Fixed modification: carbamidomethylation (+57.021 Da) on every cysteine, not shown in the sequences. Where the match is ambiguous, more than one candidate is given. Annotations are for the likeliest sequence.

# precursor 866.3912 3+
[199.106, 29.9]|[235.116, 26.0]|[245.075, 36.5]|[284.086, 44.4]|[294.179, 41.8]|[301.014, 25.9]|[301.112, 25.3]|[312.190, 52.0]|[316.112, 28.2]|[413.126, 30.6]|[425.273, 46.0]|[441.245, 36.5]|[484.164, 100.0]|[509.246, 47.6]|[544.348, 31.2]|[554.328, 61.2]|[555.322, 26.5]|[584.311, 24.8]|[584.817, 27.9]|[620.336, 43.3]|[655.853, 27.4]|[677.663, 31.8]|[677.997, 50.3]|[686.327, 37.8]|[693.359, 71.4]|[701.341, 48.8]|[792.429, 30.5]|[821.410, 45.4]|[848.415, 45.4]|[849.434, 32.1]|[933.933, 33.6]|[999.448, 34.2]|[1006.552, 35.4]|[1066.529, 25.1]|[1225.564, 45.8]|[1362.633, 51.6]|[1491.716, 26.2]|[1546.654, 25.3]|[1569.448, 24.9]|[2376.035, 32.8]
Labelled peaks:
- y5, 509.246
- y7 +AL, 693.359
- y8 +V, 792.429
- y11 +CCL, 1225.564
- y12 +H, 1362.633
- y17++, 933.933
- y18++ +M, 999.448
- b3 +QGD, 301.112
- b3-NH3, 284.086
- b4-NH3, 413.126
- b5-NH3, 484.164
- int DEA, 316.112
Putative peptide: QGDEAVMSAAFQHCCLVALGGYGR [90%]
Modifications: only the fixed ones; Molecular formula: C109H169N33O35S3; Theoretical neutral mass: 2596.1621 Da; Precursor mass error: -4.0 ppm; Bond coverage: 8 of 23; Protein's organism: Nitrospira moscoviensis; Observed mass: 2596.152 Da; Order not shown by the fragments: Q1-D3, E4-V6, S8-Q12, C14-L16, A18-L19, G20-R24

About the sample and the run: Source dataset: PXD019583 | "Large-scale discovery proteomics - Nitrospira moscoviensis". This one is from Nitrospira moscoviensis. Digestion protease: trypsin. Instrument = Q Exactive.